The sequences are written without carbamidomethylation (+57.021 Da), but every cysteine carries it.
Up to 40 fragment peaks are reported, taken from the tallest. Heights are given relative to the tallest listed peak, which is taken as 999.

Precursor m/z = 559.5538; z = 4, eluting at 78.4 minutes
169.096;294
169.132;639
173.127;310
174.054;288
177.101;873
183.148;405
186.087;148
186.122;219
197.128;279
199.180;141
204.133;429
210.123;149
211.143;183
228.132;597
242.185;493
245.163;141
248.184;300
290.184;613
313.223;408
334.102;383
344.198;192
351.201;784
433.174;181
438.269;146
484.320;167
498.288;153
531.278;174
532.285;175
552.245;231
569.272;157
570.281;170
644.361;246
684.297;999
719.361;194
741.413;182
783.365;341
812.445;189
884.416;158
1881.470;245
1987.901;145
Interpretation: IKAPISSDKLIGQTVDW[+31.9898]FGK
Match confidence: tentative
Fragment ions:
169.096;294 "?"
169.132;639 "?"
173.127;310 "?"
174.054;288 "?"
177.101;873 "?"
183.148;405 "?"
186.087;148 "?"
186.122;219 "y2-H2O"
197.128;279 "b4-NH3++"
199.180;141 "?"
204.133;429 "y2"
210.123;149 "?"
211.143;183 "?"
228.132;597 "?"
242.185;493 "b2"
245.163;141 "?"
248.184;300 "?"
290.184;613 "?"
313.223;408 "b3"
334.102;383 "?"
344.198;192 "?"
351.201;784 "y3"
433.174;181 "?"
438.269;146 "?"
484.320;167 "?"
498.288;153 "?"
531.278;174 "?"
532.285;175 "?"
552.245;231 "y4-NH3"
569.272;157 "y4"
570.281;170 "?"
644.361;246 "?"
684.297;999 "y5"
719.361;194 "?"
741.413;182 "?"
783.365;341 "y6"
812.445;189 "b8"
884.416;158 "y7"
1881.470;245 "?"
1987.901;145 "?"

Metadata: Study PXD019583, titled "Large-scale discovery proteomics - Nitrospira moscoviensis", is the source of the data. The sample material stems from Nitrospira moscoviensis. Conditions of this sample: run type: fraction series; strain: M-1; genome: NZ_CP011801.1; material: cells; medium: NOB mineral salts medium with nitrite; setting: membrane bioreactor, steady state; extract: soluble protein fraction, high pH reversed-phase fractionated; fraction: high pH fraction 7. Protease used: trypsin. The mass spectrometer was Q Exactive.